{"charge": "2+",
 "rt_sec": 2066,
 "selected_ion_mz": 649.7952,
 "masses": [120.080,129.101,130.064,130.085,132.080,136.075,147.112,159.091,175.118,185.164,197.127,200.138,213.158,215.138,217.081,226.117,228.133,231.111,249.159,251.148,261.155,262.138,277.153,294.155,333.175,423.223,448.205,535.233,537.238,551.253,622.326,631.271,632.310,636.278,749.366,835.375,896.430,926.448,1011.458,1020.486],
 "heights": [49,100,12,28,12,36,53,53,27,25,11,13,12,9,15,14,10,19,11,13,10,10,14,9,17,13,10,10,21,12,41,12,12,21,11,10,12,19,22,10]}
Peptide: WTDFLTSDGEK (99%)
Mods: none | Chemical formula: C58H83N13O21 | Theoretical neutral mass: 1297.5826 Da | Bonds covered: 8 of 10 | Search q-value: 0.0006 | Source protein: DUF1572 domain-containing protein (Fjoh_2482, A5FH04)
Fragment ions:
y1: 147.112
y3: 333.175
y4: 448.205
y5: 535.233
y6: 636.278
y7: 749.366
y8: 896.430
y9: 1011.458
y1-H2O: 129.101
y1-NH3: 130.085
imm(F): 120.080
imm(W): 159.091

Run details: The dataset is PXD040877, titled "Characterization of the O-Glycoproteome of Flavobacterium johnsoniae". Derived from Flavobacterium johnsoniae UW101. Sample conditions: strain: UW101; material: soluble fraction; extract: SDS-PAGE gel bands, trypsin digest. Protein digestion was performed with trypsin. Which instrument? Orbitrap Fusion Lumos.